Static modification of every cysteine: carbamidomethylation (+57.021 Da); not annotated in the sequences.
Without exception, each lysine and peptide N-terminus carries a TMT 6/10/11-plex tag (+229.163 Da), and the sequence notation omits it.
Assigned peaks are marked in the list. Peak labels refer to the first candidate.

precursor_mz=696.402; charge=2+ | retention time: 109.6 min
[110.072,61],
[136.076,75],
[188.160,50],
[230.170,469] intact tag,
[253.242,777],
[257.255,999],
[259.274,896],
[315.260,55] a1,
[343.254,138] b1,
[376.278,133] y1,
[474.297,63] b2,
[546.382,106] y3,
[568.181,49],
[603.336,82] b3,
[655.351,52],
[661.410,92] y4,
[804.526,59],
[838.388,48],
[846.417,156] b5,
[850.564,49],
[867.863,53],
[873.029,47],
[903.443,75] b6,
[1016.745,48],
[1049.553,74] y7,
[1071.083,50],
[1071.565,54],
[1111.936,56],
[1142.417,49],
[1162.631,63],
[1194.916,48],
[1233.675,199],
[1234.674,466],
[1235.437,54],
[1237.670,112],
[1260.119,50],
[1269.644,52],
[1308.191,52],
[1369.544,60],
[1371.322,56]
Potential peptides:
1) LMEQDGLK (99%)
Molecular formula: C55[13C]8H108N12[15N]2O18S
Matched intensity: 24%
Cleavages seen: 7 of 7
Source protein: Transglutaminase-like domain-containing protein (MGAL_10B060669, A0A8B6EUR9)
Organism: Mytilus galloprovincialis
Residues the ladder does not order: none

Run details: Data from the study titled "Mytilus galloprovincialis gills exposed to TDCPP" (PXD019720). Sample species: Mytilus galloprovincialis. The sample: run type: fraction series; material: gills; mixed conditions: control, solvent control (acetone) and TDCPP 10 µg/L at 7 and 28 days; extract: high pH reversed-phase peptide fraction; fraction: fraction 4. Protease: trypsin. Tandem mass spectra were obtained on LTQ Orbitrap Elite.